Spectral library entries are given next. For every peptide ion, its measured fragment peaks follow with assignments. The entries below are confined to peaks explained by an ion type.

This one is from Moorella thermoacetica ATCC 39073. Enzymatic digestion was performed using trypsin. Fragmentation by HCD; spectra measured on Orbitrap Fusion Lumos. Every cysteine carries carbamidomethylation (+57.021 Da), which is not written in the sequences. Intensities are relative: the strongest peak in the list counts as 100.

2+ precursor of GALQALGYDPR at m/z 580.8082
136.076 4 imm Y
175.119 9 y1
242.150 15 b3
255.146 8 y2-NH3
272.172 100 y2
313.187 7 ALQ internal
353.181 4 b4-NH3
424.221 4 b5-NH3
441.247 5 b5
607.284 17 y5
720.368 15 y6
773.396 10 y7-H2O
791.406 23 y7
919.464 8 y8
Estimated probability: 0.99

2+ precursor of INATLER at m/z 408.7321
175.119 41 y1
200.139 23 a2
211.108 11 b2-NH3
228.135 21 b2
417.246 26 y3
518.294 33 y4
589.331 74 y5
686.348 36 y6-NH3
703.374 100 y6
Estimated probability: 0.99

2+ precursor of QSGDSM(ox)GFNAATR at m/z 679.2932
175.119 20 y1
188.103 12 a2
198.088 13 b2-H2O
199.071 9 b2-NH3
216.098 12 b2
259.142 8 y2-NH3
276.168 12 y2
347.204 25 y3
370.135 21 b4-H2O
371.121 14 b4-NH3
418.240 21 y4
458.153 16 b5-NH3
532.283 44 y5
670.288 22 precursor-H2O²⁺
670.784 28 precursor-NH3²⁺
736.375 100 y7
819.414 22 y8-CH4SO
883.414 15 y8
906.448 33 y9-CH4SO
970.439 14 y9
1078.492 24 y11-CH4SO
1142.491 12 y11
1143.490 13 y11+i
Estimated probability: 0.99

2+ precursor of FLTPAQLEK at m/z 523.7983
120.081 48 imm F
129.102 23 y1-H2O
130.087 12 y1-NH3
147.113 27 y1
233.165 100 a2
261.160 48 b2
297.156 19 PAQ internal
343.198 25 y6²⁺
362.209 11 b3
685.388 88 y6
786.436 75 y7
Estimated probability: 0.99

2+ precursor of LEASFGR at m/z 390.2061
120.081 17 imm F
158.093 6 y1-NH3
175.119 18 y1
215.114 6 y2-NH3
215.139 45 a2
232.140 13 y2
243.134 17 b2
362.183 8 y3-NH3
379.208 7 y3
466.241 20 y4
519.266 5 y5-H2O
520.251 4 y5-NH3
537.278 100 y5
648.310 11 y6-H2O
666.321 44 y6
Estimated probability: 0.99